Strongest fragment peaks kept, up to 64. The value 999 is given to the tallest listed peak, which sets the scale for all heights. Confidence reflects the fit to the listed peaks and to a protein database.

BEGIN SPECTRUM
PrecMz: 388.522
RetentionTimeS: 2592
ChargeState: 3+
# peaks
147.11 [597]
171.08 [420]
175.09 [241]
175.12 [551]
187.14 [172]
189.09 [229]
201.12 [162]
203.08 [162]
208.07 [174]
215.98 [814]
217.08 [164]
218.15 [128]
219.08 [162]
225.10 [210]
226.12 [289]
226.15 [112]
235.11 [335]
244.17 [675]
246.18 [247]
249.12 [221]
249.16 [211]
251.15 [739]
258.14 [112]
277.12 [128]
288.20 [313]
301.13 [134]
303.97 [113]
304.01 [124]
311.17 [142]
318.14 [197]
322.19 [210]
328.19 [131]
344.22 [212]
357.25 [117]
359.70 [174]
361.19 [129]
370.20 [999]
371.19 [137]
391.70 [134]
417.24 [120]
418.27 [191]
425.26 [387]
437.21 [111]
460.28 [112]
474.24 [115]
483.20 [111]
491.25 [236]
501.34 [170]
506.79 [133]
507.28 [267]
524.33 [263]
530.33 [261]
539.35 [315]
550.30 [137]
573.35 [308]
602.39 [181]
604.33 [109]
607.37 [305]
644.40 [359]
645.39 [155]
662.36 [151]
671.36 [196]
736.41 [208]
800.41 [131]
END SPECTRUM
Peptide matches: {"TDFEM[Oxidation]VHLR": "near certain"}
Mods: oxidation on M5 | Formula: C50H78N14O16S | Theoretical neutral mass: 1162.5441 Da | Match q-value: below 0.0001 | Protein: Rab3 GTPase-activating protein catalytic subunit (RAB3GAP1, A0A3Q1MFP2) | Position in protein: 188-196 | Protein's organism: Bos taurus | Measured neutral mass: 1162.544 Da | Residues whose order the peaks leave open: T1-D2
Assignments:
- 175.12: y1
- 288.20: y2
- 425.26: y3
- 524.33: y4
- 671.36: y5
- 800.41: y6
- 474.24: y7²⁺
- 217.08: b2
- 607.37: y5-CH4SO
- 736.41: y6-CH4SO
- 391.70: y6-H2O²⁺
- 189.09: a2

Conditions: Species: Bos taurus. Experimental condition: material: testes parenchyma. enzyme=trypsin. Instrument used: Q Exactive. Fragmentation used: HCD.